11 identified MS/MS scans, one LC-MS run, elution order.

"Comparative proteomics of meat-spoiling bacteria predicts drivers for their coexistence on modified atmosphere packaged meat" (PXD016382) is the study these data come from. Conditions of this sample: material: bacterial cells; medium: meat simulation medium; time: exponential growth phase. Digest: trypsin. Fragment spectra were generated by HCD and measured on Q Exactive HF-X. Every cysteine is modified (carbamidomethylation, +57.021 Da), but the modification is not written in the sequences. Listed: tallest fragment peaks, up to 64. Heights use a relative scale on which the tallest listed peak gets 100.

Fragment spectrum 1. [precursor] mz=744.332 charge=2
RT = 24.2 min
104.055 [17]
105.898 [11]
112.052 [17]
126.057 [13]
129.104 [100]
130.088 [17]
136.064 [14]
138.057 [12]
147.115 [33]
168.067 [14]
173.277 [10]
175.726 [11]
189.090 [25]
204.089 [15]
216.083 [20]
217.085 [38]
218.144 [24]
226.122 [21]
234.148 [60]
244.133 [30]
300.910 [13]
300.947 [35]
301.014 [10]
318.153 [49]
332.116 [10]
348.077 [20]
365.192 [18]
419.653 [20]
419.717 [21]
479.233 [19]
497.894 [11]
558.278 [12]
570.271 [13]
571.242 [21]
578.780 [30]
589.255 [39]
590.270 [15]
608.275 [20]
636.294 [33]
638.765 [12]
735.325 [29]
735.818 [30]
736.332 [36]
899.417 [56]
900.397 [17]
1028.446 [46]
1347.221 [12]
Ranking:
* SEN(deam)KEYQENMSK: very likely, 90%
PTMs: deamidation on N3
Molecular formula: C60H94N16O26S
Observed mass: 1486.649 Da
Stretches of unproven order: S1-E2
What each peak is:
- 104.055: imm. M
- 129.104: y1-H2O
- 130.088: y1-NH3
- 147.115: y1
- 189.090: a2
- 217.085: b2
- 234.148: y2
- 244.133: internal N(deam)K
- 332.116: b3
- 365.192: y3
- 479.233: y4
- 570.271: y9-NH3^2
- 571.242: b5-H2O
- 578.780: y9^2
- 589.255: b5
- 590.270: y5-H2O
- 608.275: y5
- 636.294: y10^2
- 735.325: p-H2O^2
- 735.818: p-NH3^2
- 736.332: y6
- 899.417: y7
- 1028.446: y8

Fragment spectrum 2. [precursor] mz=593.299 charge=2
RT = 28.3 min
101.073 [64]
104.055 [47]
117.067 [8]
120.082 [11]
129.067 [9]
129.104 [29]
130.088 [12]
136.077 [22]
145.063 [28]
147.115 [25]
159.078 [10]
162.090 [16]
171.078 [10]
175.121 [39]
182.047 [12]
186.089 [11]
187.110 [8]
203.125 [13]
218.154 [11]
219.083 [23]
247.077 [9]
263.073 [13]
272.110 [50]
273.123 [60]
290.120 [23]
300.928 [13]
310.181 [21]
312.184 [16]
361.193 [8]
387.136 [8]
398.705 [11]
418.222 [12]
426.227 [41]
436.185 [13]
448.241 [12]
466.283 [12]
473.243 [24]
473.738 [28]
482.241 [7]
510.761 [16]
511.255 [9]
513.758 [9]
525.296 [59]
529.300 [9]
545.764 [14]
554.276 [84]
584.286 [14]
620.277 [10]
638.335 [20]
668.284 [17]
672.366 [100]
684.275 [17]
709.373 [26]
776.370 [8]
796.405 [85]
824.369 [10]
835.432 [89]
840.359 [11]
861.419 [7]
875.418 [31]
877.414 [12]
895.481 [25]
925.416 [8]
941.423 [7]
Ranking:
* ASMVSAGDYKR as its M+1 isotope: near certain, 99%
PTMs: none
Molecular formula: C49H81N15O17S
Observed mass: 1184.583 Da (M+1 peak)
Stretches of unproven order: A1-S2, G7-D8, Y9-K10
What each peak is:
- 104.055: imm. M
- 136.077: imm. Y
- 159.078: b2
- 175.121: y1
- 272.110: b3-H2O
- 290.120: b3
- 398.705: y7^2
- 448.241: y8^2
- 466.283: y3
- 513.758: y9^2
- 584.286: p-NH3^2
- 638.335: y5
- 709.373: y6
- 796.405: y7
- 895.481: y8

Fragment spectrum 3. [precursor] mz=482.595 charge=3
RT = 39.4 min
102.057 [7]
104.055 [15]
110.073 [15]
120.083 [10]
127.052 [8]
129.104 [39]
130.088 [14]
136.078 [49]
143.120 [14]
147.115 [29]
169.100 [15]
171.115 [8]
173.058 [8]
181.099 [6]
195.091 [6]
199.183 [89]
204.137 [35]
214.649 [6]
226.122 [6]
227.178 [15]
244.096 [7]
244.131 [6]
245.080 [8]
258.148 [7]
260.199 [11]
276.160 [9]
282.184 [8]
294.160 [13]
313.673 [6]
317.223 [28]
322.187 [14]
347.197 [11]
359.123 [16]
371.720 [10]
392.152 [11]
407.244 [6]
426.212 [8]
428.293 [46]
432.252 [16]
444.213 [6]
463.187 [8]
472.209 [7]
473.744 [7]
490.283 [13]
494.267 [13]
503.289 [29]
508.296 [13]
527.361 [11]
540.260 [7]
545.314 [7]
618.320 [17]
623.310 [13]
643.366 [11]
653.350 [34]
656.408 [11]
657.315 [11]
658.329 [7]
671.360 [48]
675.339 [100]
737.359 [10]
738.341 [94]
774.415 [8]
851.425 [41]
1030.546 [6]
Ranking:
* VGHLTYVGDADLGK as its M+1 isotope: near certain, 99%
PTMs: none
Molecular formula: C64H101N17O21
Observed mass: 1444.763 Da (M+1 peak)
Stretches of unproven order: V1-H3
What each peak is:
- 110.073: imm. H
- 129.104: a2
- 130.088: y1-NH3
- 136.078: imm. Y
- 143.120: internal LG-CO
- 147.115: y1
- 171.115: internal LG
- 173.058: internal GD
- 195.091: internal GH
- 204.137: y2
- 244.096: internal GDA
- 294.160: b3
- 317.223: y3
- 359.123: internal GDAD
- 407.244: b4
- 432.252: y4
- 490.283: b5-H2O
- 503.289: y5
- 508.296: b5
- 618.320: y6
- 643.366: a6
- 653.350: b6-H2O
- 671.360: b6
- 675.339: y7
- 774.415: y8

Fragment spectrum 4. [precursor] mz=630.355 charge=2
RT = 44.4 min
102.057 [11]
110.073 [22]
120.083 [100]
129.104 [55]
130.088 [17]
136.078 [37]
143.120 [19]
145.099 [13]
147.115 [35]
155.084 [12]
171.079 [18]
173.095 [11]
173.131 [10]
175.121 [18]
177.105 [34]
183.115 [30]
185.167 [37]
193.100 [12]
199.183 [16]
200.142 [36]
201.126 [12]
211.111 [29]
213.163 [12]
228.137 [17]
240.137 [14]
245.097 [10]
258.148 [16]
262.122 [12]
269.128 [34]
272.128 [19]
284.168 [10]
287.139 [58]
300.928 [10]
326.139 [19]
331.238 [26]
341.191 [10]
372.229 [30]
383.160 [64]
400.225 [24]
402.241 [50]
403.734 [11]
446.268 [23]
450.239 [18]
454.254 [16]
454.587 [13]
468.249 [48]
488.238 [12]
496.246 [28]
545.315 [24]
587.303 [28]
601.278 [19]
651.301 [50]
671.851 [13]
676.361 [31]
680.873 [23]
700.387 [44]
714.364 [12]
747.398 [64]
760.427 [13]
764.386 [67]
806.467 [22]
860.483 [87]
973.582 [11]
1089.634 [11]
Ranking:
* ATNILATEN(deam)ALK: near certain, 99%
PTMs: deamidation on N9
Molecular formula: C54H94N14O20
Observed mass: 1258.695 Da
Stretches of unproven order: A1-T2, T7-E8, A10-L11
What each peak is:
- 102.057: imm. E
- 129.104: y1-H2O
- 130.088: y1-NH3
- 145.099: a2
- 147.115: y1
- 155.084: b2-H2O
- 173.095: b2
- 269.128: b3-H2O
- 287.139: b3
- 331.238: y3
- 372.229: a4
- 400.225: b4
- 446.268: y4
- 676.361: y6
- 747.398: y7
- 860.483: y8

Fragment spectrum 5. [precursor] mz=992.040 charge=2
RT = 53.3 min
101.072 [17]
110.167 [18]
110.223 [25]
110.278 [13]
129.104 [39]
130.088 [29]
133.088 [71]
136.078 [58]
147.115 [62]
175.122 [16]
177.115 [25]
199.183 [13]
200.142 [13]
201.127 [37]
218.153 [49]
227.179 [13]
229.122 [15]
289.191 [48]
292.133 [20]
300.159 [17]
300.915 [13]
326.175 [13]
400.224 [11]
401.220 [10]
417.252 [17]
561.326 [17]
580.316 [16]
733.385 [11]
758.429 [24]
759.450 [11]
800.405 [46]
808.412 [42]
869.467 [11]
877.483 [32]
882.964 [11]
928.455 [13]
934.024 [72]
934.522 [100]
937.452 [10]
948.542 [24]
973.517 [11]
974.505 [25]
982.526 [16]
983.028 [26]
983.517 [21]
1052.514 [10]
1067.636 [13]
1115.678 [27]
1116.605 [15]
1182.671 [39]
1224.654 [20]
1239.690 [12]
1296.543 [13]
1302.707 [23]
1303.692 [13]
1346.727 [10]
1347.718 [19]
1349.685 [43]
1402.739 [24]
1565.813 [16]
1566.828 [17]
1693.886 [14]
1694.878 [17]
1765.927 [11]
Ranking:
* DLPLYRPVIDGYYQAAK as its M+1 isotope: near certain, 99%
PTMs: none
Molecular formula: C93H140N22O26
Observed mass: 1982.065 Da (M+1 peak)
Stretches of unproven order: L4-R6, P7-I9
What each peak is:
- 101.072: imm. Q
- 129.104: y1-H2O
- 130.088: y1-NH3
- 136.078: imm. Y
- 147.115: y1
- 200.142: y2-H2O
- 201.127: a2
- 218.153: y2
- 229.122: b2
- 289.191: y3
- 292.133: internal YQ
- 326.175: b3
- 400.224: y4-NH3
- 417.252: y4
- 580.316: y5
- 758.429: b6
- 800.405: y7
- 877.483: y15^2
- 882.964: b15^2
- 934.024: y16^2
- 934.522: y16^2+i
- 982.526: p-H2O^2
- 983.028: p-NH3^2
- 1067.636: b9
- 1182.671: b10
- 1224.654: y11
- 1239.690: b11
- 1565.813: b13
- 1566.828: b13+i
- 1693.886: b14
- 1694.878: b14+i

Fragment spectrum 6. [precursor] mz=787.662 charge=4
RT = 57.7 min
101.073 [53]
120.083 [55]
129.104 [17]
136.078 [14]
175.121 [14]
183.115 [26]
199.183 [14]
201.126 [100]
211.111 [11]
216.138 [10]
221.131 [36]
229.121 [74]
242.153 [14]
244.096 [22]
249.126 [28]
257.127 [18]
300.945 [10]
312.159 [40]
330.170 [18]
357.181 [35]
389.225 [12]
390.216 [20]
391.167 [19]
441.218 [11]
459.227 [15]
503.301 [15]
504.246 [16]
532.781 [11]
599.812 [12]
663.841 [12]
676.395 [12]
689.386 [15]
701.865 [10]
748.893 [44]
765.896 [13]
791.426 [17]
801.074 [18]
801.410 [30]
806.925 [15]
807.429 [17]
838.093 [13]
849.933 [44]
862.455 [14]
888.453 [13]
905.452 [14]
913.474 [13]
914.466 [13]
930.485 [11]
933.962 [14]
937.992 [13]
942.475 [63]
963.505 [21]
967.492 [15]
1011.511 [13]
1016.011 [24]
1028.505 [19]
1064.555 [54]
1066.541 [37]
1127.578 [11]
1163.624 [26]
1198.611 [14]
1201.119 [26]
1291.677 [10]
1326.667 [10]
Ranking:
* IDQFLQPHEVDYLQQQVTTADEMLRK as its M+2 isotope: very likely, 90%
PTMs: none
Molecular formula: C138H217N37O45S
Observed mass: 3146.619 Da (M+2 peak)
Stretches of unproven order: L5-Q6, P7-Q15, E22-K26
What each peak is:
- 101.073: imm. Q
- 120.083: imm. F
- 129.104: y1-H2O
- 136.078: imm. Y
- 201.126: a2
- 211.111: b2-H2O
- 229.121: b2
- 357.181: b3
- 389.225: internal QFL
- 391.167: internal DQF
- 504.246: b4
- 532.781: y9^2
- 676.395: y5
- 701.865: y12-NH3^2
- 765.896: y13-NH3^2
- 791.426: y6
- 801.074: y20^3
- 801.410: y20^3+i
- 862.455: y7
- 930.485: y23^3
- 963.505: y8
- 1011.511: y25^3
- 1064.555: y9
- 1163.624: y10
- 1201.119: y20^2
- 1291.677: y11

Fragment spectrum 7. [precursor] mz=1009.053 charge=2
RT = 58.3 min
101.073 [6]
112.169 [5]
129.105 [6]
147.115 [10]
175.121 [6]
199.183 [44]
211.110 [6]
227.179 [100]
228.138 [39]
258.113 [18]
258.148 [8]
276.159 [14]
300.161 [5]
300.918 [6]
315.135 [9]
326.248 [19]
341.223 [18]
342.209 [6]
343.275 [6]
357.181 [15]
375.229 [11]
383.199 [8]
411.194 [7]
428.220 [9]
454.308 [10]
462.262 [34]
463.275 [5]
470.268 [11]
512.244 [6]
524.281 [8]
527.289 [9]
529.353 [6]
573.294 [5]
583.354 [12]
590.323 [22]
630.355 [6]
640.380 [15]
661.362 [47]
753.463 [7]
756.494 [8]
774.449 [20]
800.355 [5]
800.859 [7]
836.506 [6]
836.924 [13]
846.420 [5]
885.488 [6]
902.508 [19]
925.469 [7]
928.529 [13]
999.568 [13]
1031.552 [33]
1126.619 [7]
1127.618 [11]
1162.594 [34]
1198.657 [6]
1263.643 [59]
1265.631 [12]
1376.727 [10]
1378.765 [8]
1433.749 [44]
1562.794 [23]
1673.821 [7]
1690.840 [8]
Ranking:
* ILVQEGLTMEQIAQSVEK as its M+1 isotope: near certain, 99%
PTMs: none
Molecular formula: C87H150N22O30S
Observed mass: 2016.091 Da (M+1 peak)
Stretches of unproven order: none
What each peak is:
- 101.073: imm. Q
- 129.105: y1-H2O
- 147.115: y1
- 199.183: a2
- 227.179: b2
- 228.138: internal VQ
- 258.113: internal QE
- 258.148: y2-H2O
- 276.159: y2
- 300.161: internal EGL
- 315.135: internal QEG
- 326.248: b3
- 341.223: internal LVQ
- 357.181: internal VQE
- 375.229: y3
- 428.220: internal QEGL
- 454.308: b4
- 462.262: y4
- 470.268: internal LVQE
- 573.294: y5-NH3
- 583.354: b5
- 590.323: y5
- 640.380: b6
- 661.362: y6
- 753.463: b7
- 774.449: y7
- 836.506: b8-H2O
- 836.924: y15-H2O^2
- 885.488: y8-NH3
- 902.508: y8
- 1031.552: y9
- 1162.594: y10
- 1263.643: y11
- 1376.727: y12
- 1433.749: y13
- 1562.794: y14
- 1673.821: y15-NH3

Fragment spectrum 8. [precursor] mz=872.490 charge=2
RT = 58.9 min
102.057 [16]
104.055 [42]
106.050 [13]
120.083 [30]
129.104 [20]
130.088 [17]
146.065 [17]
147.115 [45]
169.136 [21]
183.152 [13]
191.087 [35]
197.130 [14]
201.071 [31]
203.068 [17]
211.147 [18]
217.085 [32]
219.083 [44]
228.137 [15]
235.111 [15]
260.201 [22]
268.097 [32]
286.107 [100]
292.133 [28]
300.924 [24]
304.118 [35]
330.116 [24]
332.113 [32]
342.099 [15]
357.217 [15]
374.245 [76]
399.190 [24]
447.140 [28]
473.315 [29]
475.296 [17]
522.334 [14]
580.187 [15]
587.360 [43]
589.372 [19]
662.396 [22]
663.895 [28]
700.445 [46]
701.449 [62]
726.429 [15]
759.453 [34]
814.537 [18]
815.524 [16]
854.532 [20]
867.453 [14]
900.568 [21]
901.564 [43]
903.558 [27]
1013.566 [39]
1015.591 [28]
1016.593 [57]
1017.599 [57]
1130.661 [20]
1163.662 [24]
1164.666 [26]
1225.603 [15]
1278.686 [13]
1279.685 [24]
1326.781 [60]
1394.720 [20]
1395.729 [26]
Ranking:
* DSTLPVNLTDIVTVQK as its M+1 isotope: near certain, 99%
PTMs: none
Molecular formula: C76H131N19O27
Observed mass: 1742.965 Da (M+1 peak)
Stretches of unproven order: D1-S2, P5-V6, N7-V12, V14-Q15
What each peak is:
- 129.104: y1-H2O
- 130.088: y1-NH3
- 147.115: y1
- 203.068: b2
- 286.107: b3-H2O
- 304.118: b3
- 357.217: y3-NH3
- 374.245: y3
- 399.190: b4-H2O
- 475.296: y4
- 663.895: y12^2
- 1130.661: y10
- 1326.781: y12

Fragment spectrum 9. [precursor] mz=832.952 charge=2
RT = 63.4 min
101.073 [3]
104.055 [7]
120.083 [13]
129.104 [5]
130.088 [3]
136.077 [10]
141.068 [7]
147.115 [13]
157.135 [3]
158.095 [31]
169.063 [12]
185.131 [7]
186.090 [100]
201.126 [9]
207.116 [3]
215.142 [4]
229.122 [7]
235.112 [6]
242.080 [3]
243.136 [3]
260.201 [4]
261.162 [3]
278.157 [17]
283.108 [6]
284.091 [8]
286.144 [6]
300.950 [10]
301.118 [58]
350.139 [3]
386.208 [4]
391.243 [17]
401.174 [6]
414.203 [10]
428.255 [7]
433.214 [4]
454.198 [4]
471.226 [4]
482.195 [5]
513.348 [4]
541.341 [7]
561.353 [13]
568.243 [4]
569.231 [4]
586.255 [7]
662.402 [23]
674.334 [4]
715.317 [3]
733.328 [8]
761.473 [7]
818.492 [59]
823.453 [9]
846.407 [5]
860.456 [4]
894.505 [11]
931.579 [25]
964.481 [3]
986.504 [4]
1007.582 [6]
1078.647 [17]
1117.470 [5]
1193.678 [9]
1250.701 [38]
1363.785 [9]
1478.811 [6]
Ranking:
* NADLGDFIGVTGIIMK as its M+1 isotope: near certain, 99%
PTMs: none
Molecular formula: C74H122N18O23S
Observed mass: 1663.889 Da (M+1 peak)
Stretches of unproven order: N1-A2, G12-I13
What each peak is:
- 104.055: imm. M
- 120.083: imm. F
- 129.104: y1-H2O
- 130.088: y1-NH3
- 147.115: y1
- 158.095: a2
- 169.063: b2-NH3
- 186.090: b2
- 201.126: internal VT
- 229.122: internal DL
- 261.162: internal FI
- 278.157: y2
- 283.108: b3-H2O
- 284.091: b3-NH3
- 286.144: internal DLG
- 301.118: b3
- 386.208: a4
- 391.243: y3
- 401.174: internal DLGD
- 414.203: b4
- 433.214: internal LGDF
- 454.198: b5-NH3
- 471.226: b5
- 561.353: y5
- 568.243: b6-H2O
- 569.231: b6-NH3
- 586.255: b6
- 662.402: y6
- 715.317: b7-H2O
- 733.328: b7
- 761.473: y7
- 818.492: y8
- 823.453: p-H2O^2
- 846.407: b8
- 931.579: y9
- 1078.647: y10
- 1193.678: y11
- 1250.701: y12
- 1363.785: y13
- 1478.811: y14

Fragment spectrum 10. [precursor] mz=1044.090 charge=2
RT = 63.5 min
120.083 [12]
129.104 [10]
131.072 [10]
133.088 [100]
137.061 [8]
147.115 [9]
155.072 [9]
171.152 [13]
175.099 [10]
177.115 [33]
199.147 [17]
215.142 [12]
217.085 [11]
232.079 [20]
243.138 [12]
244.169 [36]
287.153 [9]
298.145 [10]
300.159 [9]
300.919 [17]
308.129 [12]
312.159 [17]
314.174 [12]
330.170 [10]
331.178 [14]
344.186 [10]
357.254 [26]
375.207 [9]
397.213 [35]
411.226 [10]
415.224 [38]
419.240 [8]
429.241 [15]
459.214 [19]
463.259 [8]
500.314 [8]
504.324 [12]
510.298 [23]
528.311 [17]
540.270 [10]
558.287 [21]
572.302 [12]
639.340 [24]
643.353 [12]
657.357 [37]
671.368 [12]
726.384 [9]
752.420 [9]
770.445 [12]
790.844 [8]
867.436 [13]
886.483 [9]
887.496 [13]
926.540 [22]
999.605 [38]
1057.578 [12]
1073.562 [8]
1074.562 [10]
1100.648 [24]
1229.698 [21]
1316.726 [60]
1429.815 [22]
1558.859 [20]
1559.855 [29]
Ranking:
* VVDTIEISETPDVALFLPK as its M+1 isotope: near certain, 99%
PTMs: none
Molecular formula: C96H156N20O31
Observed mass: 2086.165 Da (M+1 peak)
Stretches of unproven order: P11-L15
What each peak is:
- 120.083: imm. F
- 129.104: y1-H2O
- 147.115: y1
- 171.152: a2
- 199.147: b2
- 215.142: internal TI
- 217.085: internal DT
- 243.138: internal IE
- 244.169: y2
- 312.159: internal PDV
- 314.174: b3
- 330.170: internal DTI
- 344.186: internal TIE
- 357.254: y3
- 397.213: b4-H2O
- 415.224: b4
- 429.241: internal VDTI
- 459.214: internal DTIE
- 500.314: a5
- 504.324: y4
- 510.298: b5-H2O
- 528.311: b5
- 639.340: b6-H2O
- 643.353: internal PDVALF
- 657.357: b6
- 770.445: b7
- 999.605: y9
- 1100.648: y10
- 1229.698: y11
- 1316.726: y12
- 1429.815: y13
- 1558.859: y14
- 1559.855: y14+i

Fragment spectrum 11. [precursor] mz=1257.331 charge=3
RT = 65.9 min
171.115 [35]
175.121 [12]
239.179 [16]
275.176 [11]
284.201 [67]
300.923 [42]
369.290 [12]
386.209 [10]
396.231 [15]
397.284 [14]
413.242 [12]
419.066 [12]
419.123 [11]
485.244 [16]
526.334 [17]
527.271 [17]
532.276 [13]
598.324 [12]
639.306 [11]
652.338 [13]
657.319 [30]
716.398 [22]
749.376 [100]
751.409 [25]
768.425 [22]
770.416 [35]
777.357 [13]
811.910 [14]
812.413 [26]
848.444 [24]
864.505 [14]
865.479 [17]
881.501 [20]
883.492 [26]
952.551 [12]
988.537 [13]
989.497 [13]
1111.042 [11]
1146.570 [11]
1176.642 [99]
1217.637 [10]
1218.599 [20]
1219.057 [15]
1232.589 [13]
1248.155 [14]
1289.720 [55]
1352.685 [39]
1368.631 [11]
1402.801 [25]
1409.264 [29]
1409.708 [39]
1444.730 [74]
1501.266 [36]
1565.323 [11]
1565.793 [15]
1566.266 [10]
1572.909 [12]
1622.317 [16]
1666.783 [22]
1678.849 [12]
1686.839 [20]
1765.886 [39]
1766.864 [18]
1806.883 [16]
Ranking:
* VALLENQIAINQELLETFRDEQELQDAIQEQK as its M+1 isotope: very likely, 90%
PTMs: none
Molecular formula: C163H266N44O58
Observed mass: 3768.971 Da (M+1 peak)
Stretches of unproven order: V1-A2, N11-E16, T17-D26, A27-I28, Q29-E30, Q31-K32
What each peak is:
- 171.115: b2
- 275.176: y2
- 284.201: b3
- 369.290: a4
- 386.209: y3-H2O
- 397.284: b4
- 526.334: b5
- 532.276: y4
- 716.398: y6
- 751.409: b7-NH3
- 768.425: b7
- 881.501: b8
- 952.551: b9
- 989.497: y16^2
- 1289.720: b12-H2O
- 1352.685: y22^2
- 1444.730: y24^2
- 1501.266: y25^2
- 1565.323: y26^2
- 1622.317: y27^2
- 1686.839: y28^2